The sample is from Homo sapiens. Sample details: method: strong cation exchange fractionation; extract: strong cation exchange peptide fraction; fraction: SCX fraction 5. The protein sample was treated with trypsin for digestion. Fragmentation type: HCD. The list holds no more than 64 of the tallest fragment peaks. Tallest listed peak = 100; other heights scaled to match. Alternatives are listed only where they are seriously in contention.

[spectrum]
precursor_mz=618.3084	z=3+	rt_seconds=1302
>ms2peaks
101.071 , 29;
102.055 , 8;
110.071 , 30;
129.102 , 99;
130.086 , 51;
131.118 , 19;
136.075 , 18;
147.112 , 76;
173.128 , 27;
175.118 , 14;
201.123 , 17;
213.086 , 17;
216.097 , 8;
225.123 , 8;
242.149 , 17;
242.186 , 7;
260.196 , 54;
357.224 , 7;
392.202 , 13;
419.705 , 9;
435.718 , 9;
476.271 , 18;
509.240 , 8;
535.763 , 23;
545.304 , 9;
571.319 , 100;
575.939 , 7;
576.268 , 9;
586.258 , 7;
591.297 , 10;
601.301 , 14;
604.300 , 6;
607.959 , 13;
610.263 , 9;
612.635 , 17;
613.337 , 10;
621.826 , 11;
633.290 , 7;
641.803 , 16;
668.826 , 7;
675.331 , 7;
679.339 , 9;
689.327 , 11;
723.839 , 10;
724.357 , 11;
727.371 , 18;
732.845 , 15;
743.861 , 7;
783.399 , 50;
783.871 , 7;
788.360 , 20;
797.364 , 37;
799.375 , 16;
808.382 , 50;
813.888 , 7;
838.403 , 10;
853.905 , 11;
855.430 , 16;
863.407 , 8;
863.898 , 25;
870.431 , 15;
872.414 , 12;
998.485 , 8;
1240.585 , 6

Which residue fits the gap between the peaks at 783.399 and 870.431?
With a residue mass of 87.032, serine (S) matches the gap of 87.032.

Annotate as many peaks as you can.
571.319: b5, 129.102: y1-H2O, 147.112: y1, 260.196: y2, 130.086: y1-NH3, 783.399: b7, 797.364: b14^2, 110.071: imm H, 101.071: imm Q, 173.128: a2, 535.763: y9^2, 788.360: b14-H2O^2, 476.271: y4, 727.371: y6, 213.086: internal DP, 201.123: b2, 612.635: precursor-NH3^3, 641.803: y11^2, 855.430: y7, 870.431: b8, 732.845: b13^2, 392.202: b7^2, 689.327: b12^2, 853.905: b15^2, 838.403: y7-NH3, 723.839: b13-H2O^2, 435.718: b8^2, 419.705: y7-NH3^2, 102.055: imm E, 998.485: b9, 216.097: internal SQ, 633.290: y11-NH3^2, 357.224: b3, 242.186: y2-H2O, 1240.585: b11

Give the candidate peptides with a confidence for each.
TVRVDPDSQQNHSEIK (prob. 0.99)

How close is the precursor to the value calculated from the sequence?
The deviation from the calculated m/z of 618.3098 is -2.2 ppm.

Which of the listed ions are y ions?
y1, y2, y4, y6, y7, y9 and y11.

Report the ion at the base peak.
It is b5 at m/z 571.319: the first 5 residues (TVRVD), charge 1+.

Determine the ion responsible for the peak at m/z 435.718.
m/z 435.718 is assigned as b8^2, that is, the first 8 residues (TVRVDPDS), charge 2+.